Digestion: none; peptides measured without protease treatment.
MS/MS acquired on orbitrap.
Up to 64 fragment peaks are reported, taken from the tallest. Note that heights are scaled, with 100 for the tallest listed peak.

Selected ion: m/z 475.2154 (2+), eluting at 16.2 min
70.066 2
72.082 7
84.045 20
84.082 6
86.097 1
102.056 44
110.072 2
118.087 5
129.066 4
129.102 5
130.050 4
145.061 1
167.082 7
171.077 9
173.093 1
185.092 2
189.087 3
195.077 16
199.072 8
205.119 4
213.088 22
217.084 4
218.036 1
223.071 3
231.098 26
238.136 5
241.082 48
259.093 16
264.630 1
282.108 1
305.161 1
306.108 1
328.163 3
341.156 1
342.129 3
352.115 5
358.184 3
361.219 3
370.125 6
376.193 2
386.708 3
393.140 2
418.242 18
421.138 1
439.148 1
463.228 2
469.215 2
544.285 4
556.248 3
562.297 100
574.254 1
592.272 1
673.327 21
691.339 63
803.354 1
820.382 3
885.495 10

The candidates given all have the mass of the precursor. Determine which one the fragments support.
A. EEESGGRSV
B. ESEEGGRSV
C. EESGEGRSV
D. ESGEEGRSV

Answer: A, EEESGGRSV. b and y ion matches: 9 for A, 7 for B, 7 for C and 6 for D.

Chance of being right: 99%
Identified fragments:
imm V: 72.082
imm E-H2O: 84.045
a(1): 102.056
y(1): 118.087
int. SG: 145.061
int. ES-CO: 189.087
int. ES-H2O: 199.072
y(2): 205.119
int. ES: 217.084
a(2): 231.098
y(5)++: 238.136
b(2)-H2O: 241.082
b(2): 259.093
int. SGGR: 358.184
y(3): 361.219
b(3)-H2O: 370.125
y(4): 418.242
y(6)-H2O: 544.285
y(6): 562.297
y(7)-H2O: 673.327
y(7): 691.339
y(8)-NH3: 803.354
y(8): 820.382